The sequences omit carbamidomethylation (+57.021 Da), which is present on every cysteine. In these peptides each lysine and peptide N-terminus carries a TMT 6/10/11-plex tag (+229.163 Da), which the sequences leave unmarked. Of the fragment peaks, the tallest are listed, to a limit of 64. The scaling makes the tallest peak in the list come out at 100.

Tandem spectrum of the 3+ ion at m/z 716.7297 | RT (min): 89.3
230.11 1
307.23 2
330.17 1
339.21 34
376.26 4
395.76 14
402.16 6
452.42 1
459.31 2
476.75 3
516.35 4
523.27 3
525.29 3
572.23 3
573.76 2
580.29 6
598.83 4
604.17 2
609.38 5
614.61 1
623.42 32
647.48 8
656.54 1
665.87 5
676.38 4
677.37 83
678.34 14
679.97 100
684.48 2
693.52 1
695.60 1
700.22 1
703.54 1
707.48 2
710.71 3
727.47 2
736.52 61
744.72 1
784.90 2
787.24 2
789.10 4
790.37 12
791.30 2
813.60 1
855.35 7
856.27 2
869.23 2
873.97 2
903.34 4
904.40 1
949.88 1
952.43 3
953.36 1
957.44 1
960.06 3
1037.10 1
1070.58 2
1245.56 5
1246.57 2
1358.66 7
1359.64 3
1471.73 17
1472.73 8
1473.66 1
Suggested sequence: GDP(ox)GP(ox)P(ox)GPPPVILPGM(ox)K
Confidence: 70%
Precursor neutral mass: 2147.167 Da
Ions assigned:
m/z 376.26: y1
m/z 523.27: y2
m/z 580.29: y3
m/z 677.37: y4
m/z 339.21: y4^2
m/z 790.37: y5
m/z 395.76: y5^2
m/z 598.83: y9^2
m/z 647.48: y10^2
m/z 676.38: y11^2
m/z 789.10: y13^2
m/z 873.97: y15^2
m/z 402.16: b2
m/z 572.23: b4
m/z 855.35: b7
m/z 952.43: b8
m/z 476.75: b8^2
m/z 525.29: b9^2
m/z 573.76: b10^2
m/z 1245.56: b11
m/z 623.42: b11^2
m/z 1358.66: b12
m/z 679.97: b12^2
m/z 1471.73: b13
m/z 736.52: b13^2
m/z 516.35: b9-H2O^2
m/z 710.71: precursor-H2O^3
m/z 678.34: y4 iso1
m/z 791.30: y5 iso1
m/z 856.27: b7 iso1
m/z 953.36: b8 iso1
m/z 1246.57: b11 iso1
m/z 1359.64: b12 iso1
m/z 1472.73: b13 iso1

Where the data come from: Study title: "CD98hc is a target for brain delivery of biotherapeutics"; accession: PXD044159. Sample species: Homo sapiens. The sample was digested using trypsin. Which instrument and fragmentation? Orbitrap Fusion and CID. Fragment masses are of low resolution, good to about 0.5 m/z.